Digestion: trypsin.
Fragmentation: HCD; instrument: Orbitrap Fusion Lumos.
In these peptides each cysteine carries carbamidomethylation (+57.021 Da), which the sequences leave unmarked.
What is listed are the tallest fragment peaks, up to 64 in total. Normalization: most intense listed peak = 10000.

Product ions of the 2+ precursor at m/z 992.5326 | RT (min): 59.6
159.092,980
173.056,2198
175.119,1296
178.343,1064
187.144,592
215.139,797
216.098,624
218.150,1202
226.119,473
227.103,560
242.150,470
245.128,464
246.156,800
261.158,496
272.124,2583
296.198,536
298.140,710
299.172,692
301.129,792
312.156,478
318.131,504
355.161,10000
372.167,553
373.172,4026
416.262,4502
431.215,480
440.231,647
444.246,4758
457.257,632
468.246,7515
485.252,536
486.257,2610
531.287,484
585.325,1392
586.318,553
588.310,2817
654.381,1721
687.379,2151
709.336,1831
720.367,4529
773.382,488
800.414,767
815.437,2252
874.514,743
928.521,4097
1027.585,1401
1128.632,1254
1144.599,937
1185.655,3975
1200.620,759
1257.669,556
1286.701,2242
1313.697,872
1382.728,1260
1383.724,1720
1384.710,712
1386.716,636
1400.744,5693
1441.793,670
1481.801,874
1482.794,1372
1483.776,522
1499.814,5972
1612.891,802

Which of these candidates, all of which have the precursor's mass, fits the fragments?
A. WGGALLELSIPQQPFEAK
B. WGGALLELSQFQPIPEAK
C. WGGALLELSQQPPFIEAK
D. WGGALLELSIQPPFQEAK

B

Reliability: almost certain
What each peak is: 159.092 = immonium W; 218.150 = y2; 301.129 = b3; 372.167 = b4; 444.246 = y4; 457.257 = a5; 485.252 = b5; 654.381 = y6; 1144.599 = y10; 1257.669 = y11; 1386.716 = y12; 1481.801 = y13-H2O; 1482.794 = y13-NH3; 1499.814 = y13; 1612.891 = y14